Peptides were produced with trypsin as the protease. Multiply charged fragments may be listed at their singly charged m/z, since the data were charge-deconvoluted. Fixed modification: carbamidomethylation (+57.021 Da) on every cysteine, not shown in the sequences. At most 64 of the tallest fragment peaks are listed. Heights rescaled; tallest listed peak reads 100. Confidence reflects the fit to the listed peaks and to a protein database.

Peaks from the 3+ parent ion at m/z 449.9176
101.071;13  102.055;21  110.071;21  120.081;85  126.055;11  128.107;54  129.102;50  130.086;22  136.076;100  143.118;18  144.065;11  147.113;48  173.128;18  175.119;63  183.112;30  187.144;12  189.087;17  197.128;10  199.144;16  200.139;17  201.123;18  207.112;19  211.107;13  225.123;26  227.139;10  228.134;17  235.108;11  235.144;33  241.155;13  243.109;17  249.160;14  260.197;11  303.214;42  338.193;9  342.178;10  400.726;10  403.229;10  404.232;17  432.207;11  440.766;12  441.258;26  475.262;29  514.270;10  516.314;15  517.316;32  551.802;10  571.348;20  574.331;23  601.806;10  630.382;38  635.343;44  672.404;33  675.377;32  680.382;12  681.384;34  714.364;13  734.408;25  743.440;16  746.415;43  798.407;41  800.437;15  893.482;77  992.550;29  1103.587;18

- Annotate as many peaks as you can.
  175.119 = y1+, 303.214 = y2+, 475.262 = y4+, 574.331 = y5+, 675.377 = y6+, 338.193 = y6++, 746.415 = y7+, 893.482 = y8+, 992.550 = y9+, 228.134 = b2+, 1103.587 = y10-NH3+, 551.802 = y10-H2O++, 211.107 = b2-NH3+, 200.139 = a2+, 342.178 = internal-NQV, 101.071 = immonium Q, 120.081 = immonium F

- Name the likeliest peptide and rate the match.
  LNQVFATVGDKR
Conf.: firm, 99%
Next best: n/a

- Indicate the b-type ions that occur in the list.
  b2.